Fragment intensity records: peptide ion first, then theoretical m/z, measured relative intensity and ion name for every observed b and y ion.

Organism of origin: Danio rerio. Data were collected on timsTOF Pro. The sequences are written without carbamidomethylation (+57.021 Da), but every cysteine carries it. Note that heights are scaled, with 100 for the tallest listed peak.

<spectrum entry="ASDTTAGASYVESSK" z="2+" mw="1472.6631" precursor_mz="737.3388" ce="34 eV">
<m_z>274.103 321.177 375.151 450.219 476.199 547.236 549.288 604.257 675.294 712.351 762.326 799.383 870.420 927.442 998.479 1024.458 1099.527 1200.574</m_z>
<int>41 45 55 44 68 32 52 28 23 41 100 40 28 59 67 28 28 11</int>
<label>"b3" "y3" "b4" "y4" "b5" "b6" "y5" "b7" "b8" "y6" "b9" "y7" "y8" "y9" "y10" "b11" "y11" "y12"</label>
</spectrum>

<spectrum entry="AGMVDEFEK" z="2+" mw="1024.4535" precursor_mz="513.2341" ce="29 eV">
<m_z>260.106 276.155 423.224 474.202 552.266 603.244 667.293 750.313 766.362 897.402 954.424</m_z>
<int>33 60 85 57 65 58 88 21 100 26 54</int>
<label>"b3" "y2" "y3" "b5" "y4" "b6" "y5" "b7" "y6" "y7" "y8"</label>
</spectrum>

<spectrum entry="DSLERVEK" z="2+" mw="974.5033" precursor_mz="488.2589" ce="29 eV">
<m_z>203.066 276.155 375.224 531.325 601.294 660.367 700.362 773.452 829.405 860.484</m_z>
<int>15 18 39 20 32 100 26 57 20 4</int>
<label>"b2" "y2" "y3" "y4" "b5" "y5" "b6" "y6" "b7" "y7"</label>
</spectrum>

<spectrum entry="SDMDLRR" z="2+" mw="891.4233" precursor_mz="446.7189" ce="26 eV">
<m_z>203.066 331.220 334.107 444.304 449.134 559.331 690.372 718.319</m_z>
<int>40 51 44 65 73 32 100 75</int>
<label>"b2" "y2" "b3" "y3" "b4" "y4" "y5" "b6"</label>
</spectrum>

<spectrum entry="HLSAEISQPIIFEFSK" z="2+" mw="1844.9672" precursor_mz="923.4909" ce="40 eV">
<m_z>251.150 338.182 381.213 409.219 510.256 538.262 651.346 657.324 770.408 866.437 883.492 980.545 1076.573 1195.636</m_z>
<int>100 67 85 58 58 96 52 33 31 15 19 13 16 42</int>
<label>"b2" "b3" "y3" "b4" "y4" "b5" "b6" "y5" "y6" "b8" "y7" "y8" "b10" "y10"</label>
</spectrum>

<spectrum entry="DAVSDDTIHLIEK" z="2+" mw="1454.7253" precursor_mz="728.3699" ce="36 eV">
<m_z>276.155 286.140 373.172 389.239 488.199 502.324 639.382 752.466 853.514 954.416 968.541 1067.500 1083.568 1170.600 1180.584 1309.627</m_z>
<int>44 57 31 30 45 10 100 57 22 10 9 45 90 62 12 24</int>
<label>"y2" "b3" "b4" "y3" "b5" "y4" "y5" "y6" "y7" "b9" "y8" "b10" "y9" "y10" "b11" "b12"</label>
</spectrum>

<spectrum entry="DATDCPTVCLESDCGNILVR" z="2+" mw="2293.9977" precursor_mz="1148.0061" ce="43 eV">
<m_z>274.187 288.119 387.271 403.146 500.355 563.177 614.398 671.420 761.277 831.451 860.345 1020.376 1033.510 1133.460 1162.552 1262.503 1624.592</m_z>
<int>38 42 100 61 45 64 42 36 24 17 51 29 14 30 17 12 26</int>
<label>"y2" "b3" "y3" "b4" "y4" "b5" "y5" "y6" "b7" "y7" "b8" "b9" "y9" "b10" "y10" "b11" "b14"</label>
</spectrum>

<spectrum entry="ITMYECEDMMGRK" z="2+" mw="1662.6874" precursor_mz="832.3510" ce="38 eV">
<m_z>215.139 346.180 360.235 491.276 509.243 622.316 638.285 737.343 798.316 866.386 927.359 1026.417 1155.459 1318.522 1517.589</m_z>
<int>15 52 54 61 100 13 25 57 13 30 52 13 61 63 11</int>
<label>"b2" "b3" "y3" "y4" "b4" "y5" "b5" "y6" "b6" "y7" "b7" "y8" "y9" "y10" "b12"</label>
</spectrum>

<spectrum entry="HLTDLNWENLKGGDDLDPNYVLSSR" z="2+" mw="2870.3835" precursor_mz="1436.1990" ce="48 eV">
<m_z>262.151 349.183 462.267 467.225 580.309 694.352 880.431 935.495 1009.474 1050.521 1163.605 1236.601 1507.702 1593.766</m_z>
<int>100 44 54 19 27 79 50 65 40 67 23 38 21 50</int>
<label>"y2" "y3" "y4" "b4" "b5" "b6" "b7" "y8" "b8" "y9" "y10" "b10" "y14" "b14"</label>
</spectrum>